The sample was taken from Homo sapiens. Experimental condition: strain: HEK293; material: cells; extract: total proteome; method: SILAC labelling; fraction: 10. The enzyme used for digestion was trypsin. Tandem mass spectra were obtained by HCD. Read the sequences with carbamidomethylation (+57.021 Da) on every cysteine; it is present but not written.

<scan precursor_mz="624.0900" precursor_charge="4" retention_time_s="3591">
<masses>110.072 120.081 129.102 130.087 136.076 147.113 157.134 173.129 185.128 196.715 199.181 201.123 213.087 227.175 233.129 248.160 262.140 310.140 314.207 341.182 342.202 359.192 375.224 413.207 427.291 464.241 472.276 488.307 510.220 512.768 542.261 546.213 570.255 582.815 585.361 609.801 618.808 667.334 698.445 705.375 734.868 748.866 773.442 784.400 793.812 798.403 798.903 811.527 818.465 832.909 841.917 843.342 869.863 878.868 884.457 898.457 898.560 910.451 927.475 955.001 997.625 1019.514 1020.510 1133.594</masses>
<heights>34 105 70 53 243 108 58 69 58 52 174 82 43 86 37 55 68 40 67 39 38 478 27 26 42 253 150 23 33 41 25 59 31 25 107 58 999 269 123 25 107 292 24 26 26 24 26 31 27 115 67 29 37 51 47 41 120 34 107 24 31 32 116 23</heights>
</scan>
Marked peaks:
- 147.113: y(1)
- 262.140: y(2)
- 359.192: y(3)
- 472.276: y(4)
- 585.361: y(5)
- 698.445: y(6)
- 811.527: y(7)
- 898.560: y(8)
- 997.625: y(9)
- 201.123: b(2)
- 927.475: b(8)
- 464.241: b(8)++
- 512.768: b(9)++
- 618.808: b(11)++
- 667.334: b(12)++
- 748.866: b(13)++
- 798.403: b(14)++
- 841.917: b(15)++
- 898.457: b(16)++
- 955.001: b(17)++
- 129.102: y(1)-H2O
- 130.087: y(1)-NH3
- 341.182: y(3)-H2O
- 910.451: b(8)-NH3
- 609.801: b(11)-H2O++
- 832.909: b(15)-H2O++
- 173.129: a(2)
- 199.181: int LL-CO
- 213.087: int DP
- 227.175: int LL
- 310.140: int DPP
- 314.207: int SLL
- 427.291: int SLLL
- 570.255: int PPDPY
- 136.076: imm. Y
- 798.903: b(14)++ iso1
Candidate sequences: {"SLRQNGRDPPDPYVSLLLLPDK": 0.99}
PTMs: none
Formula: C111H181N31O34
Explained intensity: 79%
From protein: Extended synaptotagmin-1 (ESYT1, Q9BSJ8)
Location: 997-1018